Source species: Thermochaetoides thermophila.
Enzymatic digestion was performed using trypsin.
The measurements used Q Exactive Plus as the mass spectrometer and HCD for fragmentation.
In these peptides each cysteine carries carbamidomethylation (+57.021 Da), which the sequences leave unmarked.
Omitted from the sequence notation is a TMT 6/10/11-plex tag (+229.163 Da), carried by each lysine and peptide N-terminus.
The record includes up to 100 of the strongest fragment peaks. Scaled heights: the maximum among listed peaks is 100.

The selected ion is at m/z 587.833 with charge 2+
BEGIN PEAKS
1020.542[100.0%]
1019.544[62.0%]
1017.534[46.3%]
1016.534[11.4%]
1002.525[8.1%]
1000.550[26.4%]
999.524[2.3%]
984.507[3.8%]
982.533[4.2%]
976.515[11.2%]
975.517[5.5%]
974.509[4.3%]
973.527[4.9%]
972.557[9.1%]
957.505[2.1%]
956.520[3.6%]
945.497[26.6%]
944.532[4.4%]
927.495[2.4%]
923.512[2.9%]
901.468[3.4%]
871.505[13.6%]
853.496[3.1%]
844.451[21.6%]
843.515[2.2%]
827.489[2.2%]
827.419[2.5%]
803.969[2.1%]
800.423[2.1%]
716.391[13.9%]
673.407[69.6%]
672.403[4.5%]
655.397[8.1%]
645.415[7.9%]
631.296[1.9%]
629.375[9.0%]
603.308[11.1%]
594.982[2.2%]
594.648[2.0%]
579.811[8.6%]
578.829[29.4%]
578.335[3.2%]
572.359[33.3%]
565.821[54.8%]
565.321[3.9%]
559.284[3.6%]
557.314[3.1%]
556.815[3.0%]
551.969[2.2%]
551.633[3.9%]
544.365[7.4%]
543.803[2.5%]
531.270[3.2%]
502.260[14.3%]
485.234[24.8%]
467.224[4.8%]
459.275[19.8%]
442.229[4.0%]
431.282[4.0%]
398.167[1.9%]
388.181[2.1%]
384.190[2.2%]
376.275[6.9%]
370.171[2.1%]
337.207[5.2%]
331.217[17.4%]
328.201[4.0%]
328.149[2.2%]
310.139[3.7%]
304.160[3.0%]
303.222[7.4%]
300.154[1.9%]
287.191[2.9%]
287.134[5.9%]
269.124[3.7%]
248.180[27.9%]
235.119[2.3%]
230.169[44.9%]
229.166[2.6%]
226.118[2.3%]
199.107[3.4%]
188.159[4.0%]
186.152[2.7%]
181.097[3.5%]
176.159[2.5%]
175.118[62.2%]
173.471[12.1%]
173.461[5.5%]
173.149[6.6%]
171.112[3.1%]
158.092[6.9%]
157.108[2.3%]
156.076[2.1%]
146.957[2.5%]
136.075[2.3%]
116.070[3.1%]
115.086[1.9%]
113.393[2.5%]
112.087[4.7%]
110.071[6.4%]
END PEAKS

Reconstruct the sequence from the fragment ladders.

Precursor: m/z 587.833; charge: 2+; neutral mass: 1173.651 Da.

From the C-terminus, the y series, with water plus one proton (19.018) as its origin:
y1 175.118: +156.100 = R
y2 304.160: +129.042 = E
y4 502.260: +198.100 = a gap (could be P + T, in either order)
y5 603.308: +101.048 = T
y6 716.391: +113.083 = L/I
y7 844.451: +128.060 = Q
Interval from the last y ion to the full peptide (MH+): 330.21 = T with the terminal +229.16

b series from the N-terminal end, starting value H+ (1.007):
b1 331.217: +330.210 = T with the terminal +229.16
b2 459.275: +128.058 = Q
b3 572.359: +113.084 = L/I
b4 673.407: +101.048 = T
b6 871.505: +198.098 = a gap (could be P + T, in either order)
b7 1000.550: +129.045 = E
Last b ion to whole peptide (MH+, less water): 156.10 = R

Sequence with mass gaps: TQLT(198.098 Da)ER. Mass does not tell L from I, so L stands for either.

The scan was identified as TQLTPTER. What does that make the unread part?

198.098 = PT (calculated 198.100)
Total: 1173.656 Da calculated, 1173.651 Da from the precursor.

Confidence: 99%
Interpreted peaks:
y1	175.118
y2	304.160
y4	502.260
y5	603.308
y6	716.391
y7	844.451
b1	331.217
b2	459.275
b3	572.359
b4	673.407
b6	871.505
b7	1000.550
y1-H2O	157.108
y1-NH3	158.092
y2-NH3	287.134
y3-NH3	388.181
y4-NH3	485.234
y7-NH3	827.419
b4-H2O	655.397
b6-H2O	853.496
b7-H2O	982.533
a1	303.222
a2	431.282
a3	544.365
a4	645.415
a6	843.515
a7	972.557
prec-H2O++	578.829
internal TPT	300.154
internal PTE-H2O	310.139
internal PTE	328.149
imm R-NH3	112.087
intact tag	230.169